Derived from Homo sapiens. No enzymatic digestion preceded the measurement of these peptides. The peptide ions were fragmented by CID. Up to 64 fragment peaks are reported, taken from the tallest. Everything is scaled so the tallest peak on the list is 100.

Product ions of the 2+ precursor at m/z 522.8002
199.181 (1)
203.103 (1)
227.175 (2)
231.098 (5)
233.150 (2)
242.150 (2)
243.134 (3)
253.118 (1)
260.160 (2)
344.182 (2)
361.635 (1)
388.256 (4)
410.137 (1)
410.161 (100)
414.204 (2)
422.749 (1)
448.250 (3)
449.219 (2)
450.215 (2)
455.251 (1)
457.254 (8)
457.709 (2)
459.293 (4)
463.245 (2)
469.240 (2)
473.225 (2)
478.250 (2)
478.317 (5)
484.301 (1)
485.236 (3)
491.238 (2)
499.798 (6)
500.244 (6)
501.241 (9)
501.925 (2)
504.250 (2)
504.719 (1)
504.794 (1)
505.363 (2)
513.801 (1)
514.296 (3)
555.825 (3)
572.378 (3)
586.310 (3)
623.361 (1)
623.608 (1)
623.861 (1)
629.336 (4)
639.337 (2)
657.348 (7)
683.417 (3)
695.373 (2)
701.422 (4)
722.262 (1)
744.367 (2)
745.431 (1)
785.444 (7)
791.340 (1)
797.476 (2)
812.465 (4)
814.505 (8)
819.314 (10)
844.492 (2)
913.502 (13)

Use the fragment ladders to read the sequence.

The precursor appears at m/z 522.8002 with charge 2+; its neutral mass is 1043.586 Da.

From the C-terminus, the y series, with water plus one proton (19.018) as its origin:
y2 260.160: +241.142 = a gap that fits L/I + Q (order open)
y3 388.256: +128.096 = K
y4 459.293: +71.037 = A
y5 572.378: +113.085 = L/I
y6 701.422: +129.044 = E
y7 814.505: +113.083 = L/I
Going from the last y ion to the whole peptide (MH+): 230.09 = a gap that fits E + T (order open)

b-ion ladder, read starting at the N-terminus, from a single proton (1.007):
b2 231.098: +230.091 = a gap that fits E + T, or M + V (order open)
b3 344.182: +113.084 = L/I
b4 473.225: +129.043 = E
b5 586.310: +113.085 = L/I
b6 657.348: +71.038 = A
b7 785.444: +128.096 = K
b8 913.502: +128.058 = Q
What remains between the final b ion and the whole peptide (MH+, less water)? 113.08 = L/I

Sequence with mass gaps: [230.091]LELAKQL. Mass does not tell L from I, so L stands for either.

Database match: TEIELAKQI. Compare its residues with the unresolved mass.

230.091: TE, 230.090 by calculation
The peptide's calculated mass is 1043.586 Da.

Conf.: 0.99
What each peak is: b(8)+ 913.502, b(8)++ 457.254, y(7)+ 814.505, b(6)+ 657.348, b(7)+ 785.444, b(2)+ 231.098, y(3)+ 388.256, y(4)+ 459.293, y(6)+ 701.422, b(8)-H2O++ 448.250, y(5)+ 572.378, y(2)-NH3+ 243.134, y(6)-H2O+ 683.417, b(5)+ 586.310, y(2)-H2O+ 242.150, b(6)-H2O+ 639.337, y(2)+ 260.160, y(7)-NH3+ 797.476, b(3)+ 344.182, b(4)+ 473.225, a(2)+ 203.103, precursor-H2O++ 513.801